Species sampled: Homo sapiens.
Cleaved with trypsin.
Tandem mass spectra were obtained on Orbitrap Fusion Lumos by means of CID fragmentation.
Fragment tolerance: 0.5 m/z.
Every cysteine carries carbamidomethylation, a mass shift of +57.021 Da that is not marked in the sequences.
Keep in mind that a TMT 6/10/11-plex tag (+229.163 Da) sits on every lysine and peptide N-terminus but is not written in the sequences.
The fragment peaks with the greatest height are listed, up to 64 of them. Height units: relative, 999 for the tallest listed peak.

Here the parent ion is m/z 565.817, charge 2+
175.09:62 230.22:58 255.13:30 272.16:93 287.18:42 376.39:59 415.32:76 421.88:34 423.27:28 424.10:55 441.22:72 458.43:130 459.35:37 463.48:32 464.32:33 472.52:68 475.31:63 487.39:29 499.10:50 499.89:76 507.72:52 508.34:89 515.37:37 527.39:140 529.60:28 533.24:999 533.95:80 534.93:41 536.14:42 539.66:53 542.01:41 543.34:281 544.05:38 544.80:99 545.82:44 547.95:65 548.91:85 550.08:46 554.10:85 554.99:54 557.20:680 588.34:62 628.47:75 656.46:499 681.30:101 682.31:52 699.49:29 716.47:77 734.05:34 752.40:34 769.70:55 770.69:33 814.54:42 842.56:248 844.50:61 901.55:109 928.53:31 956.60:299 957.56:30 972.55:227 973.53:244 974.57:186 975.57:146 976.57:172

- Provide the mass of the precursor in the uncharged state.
  The neutral mass is 1129.619 Da, from (m/z − 1.00728) × 2.

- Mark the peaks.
  557.20 parent-H2O++
656.46 b4
956.60 b6
543.34 b3
842.56 b5
272.16 y2-NH3
716.47 y5
415.32 b2
628.47 a4
475.31 y3
175.09 y1
588.34 y4
844.50 y6
814.54 a5
287.18 b1
515.37 a3
957.56 b6 13C
699.49 y5-NH3

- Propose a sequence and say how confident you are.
  GQQLWNR (confidence 99%)